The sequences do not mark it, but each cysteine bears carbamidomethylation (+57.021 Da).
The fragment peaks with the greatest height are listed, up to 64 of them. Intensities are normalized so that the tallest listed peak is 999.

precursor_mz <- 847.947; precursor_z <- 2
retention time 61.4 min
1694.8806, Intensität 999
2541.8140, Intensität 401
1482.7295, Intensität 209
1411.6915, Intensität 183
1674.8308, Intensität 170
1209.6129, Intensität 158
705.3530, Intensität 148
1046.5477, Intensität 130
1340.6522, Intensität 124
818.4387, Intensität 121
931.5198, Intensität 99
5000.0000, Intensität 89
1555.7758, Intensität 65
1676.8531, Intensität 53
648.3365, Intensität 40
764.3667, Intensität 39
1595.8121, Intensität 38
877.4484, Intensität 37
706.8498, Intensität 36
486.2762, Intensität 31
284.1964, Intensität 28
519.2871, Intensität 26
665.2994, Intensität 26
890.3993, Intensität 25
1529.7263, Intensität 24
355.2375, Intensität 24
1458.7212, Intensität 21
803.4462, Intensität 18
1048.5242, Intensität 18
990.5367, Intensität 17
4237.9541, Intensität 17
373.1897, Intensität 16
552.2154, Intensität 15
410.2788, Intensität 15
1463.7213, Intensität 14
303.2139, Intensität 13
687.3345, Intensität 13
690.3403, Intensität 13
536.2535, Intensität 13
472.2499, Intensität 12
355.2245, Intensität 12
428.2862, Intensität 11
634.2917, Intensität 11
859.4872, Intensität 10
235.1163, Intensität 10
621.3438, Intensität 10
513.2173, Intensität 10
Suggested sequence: VIAAMYDLIGETDRK
ID confidence: 99%
Next best: none
Modified residues: none
Calculated monoisotopic mass: 1693.8709 Da
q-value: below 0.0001
Observed mass: 1693.879 Da
Residues whose order the peaks leave open: T12-D13, R14-K15
Assigned peaks: y2+ (303.2139), y4+ (519.2871), y5+ (648.3365), y6+ (705.3530), y7+ (818.4387), y8+ (931.5198), y9+ (1046.5477), y10+ (1209.6129), y11+ (1340.6522), y12+ (1411.6915), y13+ (1482.7295), y14+ (1595.8121), b3+ (284.1964), b4+ (355.2375), b5+ (486.2762), b7+ (764.3667), b8+ (877.4484), b9+ (990.5367), precursor+ (1694.8806)

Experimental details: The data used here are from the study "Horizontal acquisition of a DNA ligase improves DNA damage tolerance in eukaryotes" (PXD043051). Species: Adineta vaga. The sample: material: whole animal soluble protein extract. Proteins were proteolysed with trypsin. Instrument for these spectra: timsTOF Pro.